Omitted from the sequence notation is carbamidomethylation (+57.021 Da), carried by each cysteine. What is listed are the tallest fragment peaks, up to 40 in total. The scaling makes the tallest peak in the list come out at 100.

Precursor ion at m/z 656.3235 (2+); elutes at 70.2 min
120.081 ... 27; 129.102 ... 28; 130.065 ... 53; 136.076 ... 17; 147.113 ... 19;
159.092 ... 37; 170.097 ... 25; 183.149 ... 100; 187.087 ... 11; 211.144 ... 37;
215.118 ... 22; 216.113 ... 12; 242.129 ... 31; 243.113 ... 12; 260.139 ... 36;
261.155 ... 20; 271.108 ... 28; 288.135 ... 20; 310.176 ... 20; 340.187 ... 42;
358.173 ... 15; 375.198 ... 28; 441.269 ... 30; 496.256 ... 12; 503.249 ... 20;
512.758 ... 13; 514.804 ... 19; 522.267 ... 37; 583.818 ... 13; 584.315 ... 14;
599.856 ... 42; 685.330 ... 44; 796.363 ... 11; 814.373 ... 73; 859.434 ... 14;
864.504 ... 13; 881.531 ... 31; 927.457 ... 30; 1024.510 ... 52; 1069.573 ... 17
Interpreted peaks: [(147.113, "y1 +K"), (261.155, "y2 +N"), (375.198, "y3 +N"), (522.267, "y4 +F"), (685.330, "y5 +Y"), (814.373, "y6 +E"), (927.457, "y7 +I"), (1024.510, "y8 +P"), (512.758, "y8++"), (288.135, "b2 +WT"), (129.102, "y1-H2O"), (358.173, "y3-NH3"), (796.363, "y6-H2O"), (260.139, "a2"), (183.149, "int PI-CO"), (211.144, "int PI"), (340.187, "int PIE"), (503.249, "int PIEY"), (120.081, "immonium F"), (136.076, "immonium Y"), (159.092, "immonium W")]
First choice: WTPIEYFNNK, likely; else WTPIQ(deam)YFNNK, unlikely
The evidence is split between these peptides.
Measured neutral mass: 1310.632 Da

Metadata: Taxonomy: Homo sapiens. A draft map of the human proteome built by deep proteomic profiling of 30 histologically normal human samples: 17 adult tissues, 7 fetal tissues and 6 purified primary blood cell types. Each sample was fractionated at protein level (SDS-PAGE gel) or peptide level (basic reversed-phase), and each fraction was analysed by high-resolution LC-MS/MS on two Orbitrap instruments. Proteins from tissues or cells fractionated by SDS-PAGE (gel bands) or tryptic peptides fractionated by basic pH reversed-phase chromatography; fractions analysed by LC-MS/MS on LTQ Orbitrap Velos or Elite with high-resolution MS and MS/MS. Experimental condition: clinical group: histologically normal; time: adult; material: urinary bladder; extract: basic reversed-phase peptide fractionation; method: basic reversed-phase fractionation, LTQ Orbitrap Elite; fraction: 02. Protease for the digest: trypsin. The fragments were produced by HCD.